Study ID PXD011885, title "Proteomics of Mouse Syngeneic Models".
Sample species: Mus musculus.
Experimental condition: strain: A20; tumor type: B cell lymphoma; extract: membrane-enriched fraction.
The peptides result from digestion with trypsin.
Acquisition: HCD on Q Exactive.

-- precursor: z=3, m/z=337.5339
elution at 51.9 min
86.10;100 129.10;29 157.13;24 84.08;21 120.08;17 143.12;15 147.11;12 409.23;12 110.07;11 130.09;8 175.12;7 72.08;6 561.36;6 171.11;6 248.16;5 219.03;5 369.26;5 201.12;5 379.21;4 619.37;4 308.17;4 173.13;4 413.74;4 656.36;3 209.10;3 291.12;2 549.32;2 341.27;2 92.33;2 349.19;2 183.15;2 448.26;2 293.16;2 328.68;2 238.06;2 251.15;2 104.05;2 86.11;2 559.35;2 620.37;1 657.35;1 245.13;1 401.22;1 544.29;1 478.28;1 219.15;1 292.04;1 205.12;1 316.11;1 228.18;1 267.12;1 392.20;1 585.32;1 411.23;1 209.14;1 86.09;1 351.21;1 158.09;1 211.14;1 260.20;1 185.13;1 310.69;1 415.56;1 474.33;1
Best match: AIGLAHVAMK - 99%
PTMs: none
Elemental formula: C45H79N13O11S
Theoretical neutral mass: 1009.5743 Da
Error: +5.5 ppm
Intensity explained: 69%
Cleavages seen: 6 of 9
Protein match: Tetratricopeptide repeat protein 27 (Ttc27, Q8CD92)
Precursor neutral mass: 1009.580 Da
Order not fixed by the main ion series: A1-I2, G3-L4, A8-M9
Peaks accounted for:
- 72.08: Imm-V
- 84.08: Imm-K-NH3
- 86.10: Imm-L/I
- 104.05: Imm-M
- 110.07: Imm-H
- 129.10: y1-H2O
- 130.09: y1-NH3
- 143.12: int(IG-CO)
- 147.11: y1
- 157.13: a2
- 171.11: int(IG)
- 185.13: b2
- 209.10: int(AH)
- 293.16: y5++
- 308.17: int(AHV)
- 328.68: y6++
- 349.19: y3
- 379.21: int(GLAH)
- 413.74: y8++
- 448.26: y4
- 585.32: y5
- 656.36: y6